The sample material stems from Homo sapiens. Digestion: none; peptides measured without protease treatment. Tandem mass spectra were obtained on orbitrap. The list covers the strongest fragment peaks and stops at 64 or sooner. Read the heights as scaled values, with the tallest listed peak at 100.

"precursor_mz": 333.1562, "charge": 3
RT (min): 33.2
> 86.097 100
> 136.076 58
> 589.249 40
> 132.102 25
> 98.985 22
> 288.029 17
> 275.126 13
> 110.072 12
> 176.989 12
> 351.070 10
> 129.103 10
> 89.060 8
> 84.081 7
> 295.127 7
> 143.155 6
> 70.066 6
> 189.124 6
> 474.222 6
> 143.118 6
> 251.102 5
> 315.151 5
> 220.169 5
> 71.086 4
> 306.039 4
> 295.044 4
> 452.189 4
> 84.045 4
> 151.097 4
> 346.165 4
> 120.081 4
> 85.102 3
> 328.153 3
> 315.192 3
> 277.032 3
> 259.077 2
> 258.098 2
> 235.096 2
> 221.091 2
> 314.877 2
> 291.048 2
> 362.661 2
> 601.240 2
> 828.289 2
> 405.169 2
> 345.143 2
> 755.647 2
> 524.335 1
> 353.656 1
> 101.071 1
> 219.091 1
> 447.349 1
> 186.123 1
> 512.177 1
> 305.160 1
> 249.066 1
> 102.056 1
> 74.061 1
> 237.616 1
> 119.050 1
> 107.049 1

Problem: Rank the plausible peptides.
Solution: HHAQDYGGL
Posterior probability: 0.99
Runners-up: none in contention

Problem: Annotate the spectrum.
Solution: 86.097 immonium L/I, 136.076 immonium Y, 589.249 b5, 132.102 y1, 275.126 b2, 110.072 immonium H, 295.127 b5++, 189.124 y2, 474.222 b4, 452.189 internal HAQD, 84.045 immonium Q-NH3, 346.165 b3, 328.153 b3-H2O, 221.091 internal YG, 405.169 b7++, 101.071 immonium Q, 237.616 b4++

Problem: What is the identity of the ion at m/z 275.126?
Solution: Peak m/z 275.126 -> b2: the first 2 residues (HH), charge 1+.